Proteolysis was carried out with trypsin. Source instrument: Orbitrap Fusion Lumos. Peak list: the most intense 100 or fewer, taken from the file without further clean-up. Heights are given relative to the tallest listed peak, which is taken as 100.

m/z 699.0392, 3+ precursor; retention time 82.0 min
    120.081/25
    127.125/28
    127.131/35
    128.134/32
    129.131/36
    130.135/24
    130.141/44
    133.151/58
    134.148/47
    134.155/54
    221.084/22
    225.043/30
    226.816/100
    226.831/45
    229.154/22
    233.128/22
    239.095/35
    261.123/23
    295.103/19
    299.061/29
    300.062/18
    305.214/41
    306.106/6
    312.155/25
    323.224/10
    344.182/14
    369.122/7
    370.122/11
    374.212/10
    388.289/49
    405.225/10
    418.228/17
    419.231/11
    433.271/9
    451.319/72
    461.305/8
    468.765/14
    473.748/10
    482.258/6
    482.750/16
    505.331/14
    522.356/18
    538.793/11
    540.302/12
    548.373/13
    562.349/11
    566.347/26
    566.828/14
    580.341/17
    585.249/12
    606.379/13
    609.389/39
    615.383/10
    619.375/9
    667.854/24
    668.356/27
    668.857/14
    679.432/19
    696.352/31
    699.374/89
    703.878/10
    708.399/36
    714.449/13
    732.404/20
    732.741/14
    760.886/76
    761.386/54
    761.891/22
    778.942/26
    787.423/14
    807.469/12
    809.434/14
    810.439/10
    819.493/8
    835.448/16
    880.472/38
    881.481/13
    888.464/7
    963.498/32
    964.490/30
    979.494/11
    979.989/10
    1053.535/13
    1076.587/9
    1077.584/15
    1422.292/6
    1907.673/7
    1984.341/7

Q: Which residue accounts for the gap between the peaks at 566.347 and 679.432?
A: The difference is 113.085, which corresponds to leucine or isoleucine (L/I), residue mass 113.084.

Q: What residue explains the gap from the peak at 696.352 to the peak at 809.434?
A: gap=113.082; residue=leucine or isoleucine (L/I); residue mass=113.084

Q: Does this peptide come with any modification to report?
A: Yes, the peptide carries a TMTpro tag on the N-terminus, oxidation on M10 and a TMTpro tag on K13.

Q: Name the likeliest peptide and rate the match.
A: (tmtpro)-FDEIAFNAGM(ox)LDK(tmtpro)
Conf.: very strong, 99%
Other contenders: none

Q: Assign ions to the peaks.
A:
m/z 120.081: immonium F
m/z 127.125: reporter ion
m/z 127.131: reporter ion
m/z 128.134: reporter ion
m/z 129.131: reporter ion
m/z 130.135: reporter ion
m/z 130.141: reporter ion
m/z 133.151: reporter ion
m/z 134.148: reporter ion
m/z 134.155: reporter ion
m/z 305.214: whole tag
m/z 405.225: y4-NH3++
m/z 451.319: y1+
m/z 468.765: y6-H2O++
m/z 566.347: y2+
m/z 668.356: a3+
m/z 679.432: y3+
m/z 696.352: b3+
m/z 809.434: b4+
m/z 810.439: b4+ isotope
m/z 819.493: y5-CH4SO+
m/z 880.472: b5+
m/z 881.481: b5+ isotope
Probable second peptide in the scan: (tmtpro)-AGFQVMDAK(tmtpro)PVDPL, charge 3, m/z 699.40; its peaks: y2+ 229.154, y3+ 344.182, b2+ 433.271, y5+ 540.302, b3+ 580.341, b4+ 708.399, b5+ 807.469, b7+ 1053.535